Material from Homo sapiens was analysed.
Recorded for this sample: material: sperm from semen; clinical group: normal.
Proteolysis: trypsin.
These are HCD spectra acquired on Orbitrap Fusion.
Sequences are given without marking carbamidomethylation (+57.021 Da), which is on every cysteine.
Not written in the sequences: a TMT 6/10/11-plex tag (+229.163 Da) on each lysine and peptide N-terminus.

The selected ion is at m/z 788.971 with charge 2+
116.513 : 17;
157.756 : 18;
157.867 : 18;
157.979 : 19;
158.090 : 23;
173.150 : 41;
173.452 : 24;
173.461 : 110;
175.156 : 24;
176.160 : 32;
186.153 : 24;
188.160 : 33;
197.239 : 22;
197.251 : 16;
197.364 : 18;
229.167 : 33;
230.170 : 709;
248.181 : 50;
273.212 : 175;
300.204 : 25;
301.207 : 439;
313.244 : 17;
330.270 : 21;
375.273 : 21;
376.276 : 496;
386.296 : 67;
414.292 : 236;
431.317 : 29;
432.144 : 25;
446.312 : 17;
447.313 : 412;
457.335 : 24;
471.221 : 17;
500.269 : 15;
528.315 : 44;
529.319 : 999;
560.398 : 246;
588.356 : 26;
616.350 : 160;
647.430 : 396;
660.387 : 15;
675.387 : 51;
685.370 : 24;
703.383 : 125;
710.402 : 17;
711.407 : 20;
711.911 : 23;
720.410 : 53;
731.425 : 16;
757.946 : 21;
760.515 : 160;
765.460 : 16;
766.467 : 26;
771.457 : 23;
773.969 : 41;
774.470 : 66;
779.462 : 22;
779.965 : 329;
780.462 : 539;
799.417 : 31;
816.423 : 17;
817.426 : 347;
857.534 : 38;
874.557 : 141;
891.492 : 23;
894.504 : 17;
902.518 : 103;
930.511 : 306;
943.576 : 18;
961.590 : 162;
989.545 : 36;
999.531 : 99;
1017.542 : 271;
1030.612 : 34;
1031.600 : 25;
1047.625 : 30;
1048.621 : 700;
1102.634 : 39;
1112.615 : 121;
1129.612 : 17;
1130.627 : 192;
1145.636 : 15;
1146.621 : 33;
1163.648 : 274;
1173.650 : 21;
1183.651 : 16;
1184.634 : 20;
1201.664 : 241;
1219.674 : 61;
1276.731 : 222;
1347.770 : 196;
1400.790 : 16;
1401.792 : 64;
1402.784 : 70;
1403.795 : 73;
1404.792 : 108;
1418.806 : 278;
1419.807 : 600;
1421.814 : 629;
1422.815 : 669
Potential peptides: {"ALDSSNLSLAK": "99%"}
Molecular formula: C63[13C]8H123N15[15N]2O22 | Calculated mass: 1575.9238 Da | Cleavages seen: 10 of 10 | Precursor neutral mass: 1575.927 Da
Fragment matches: y1 (376.276), y2 (447.313), y3 (560.398), y4 (647.430), y5 (760.515), y6 (874.557), y7 (961.590), y8 (1048.621), y9 (1163.648), y10 (1276.731), b1 (301.207), b2 (414.292), b3 (529.319), b4 (616.350), b5 (703.383), b6 (817.426), b7 (930.511), b8 (1017.542), b9 (1130.627), b10 (1201.664), y6-NH3 (857.534), y7-H2O (943.576), y8-H2O (1030.612), y8-NH3 (1031.600), y9-H2O (1145.636), y9-NH3 (1146.621), b5-H2O (685.370), b6-H2O (799.417), b8-H2O (999.531), b9-H2O (1112.615), b10-H2O (1183.651), b10-NH3 (1184.634), a1 (273.212), a2 (386.296), a4 (588.356), a5 (675.387), a7 (902.518), a8 (989.545), a9 (1102.634), p-H2O++ (779.965), p-NH3++ (780.462), tag ion (230.170)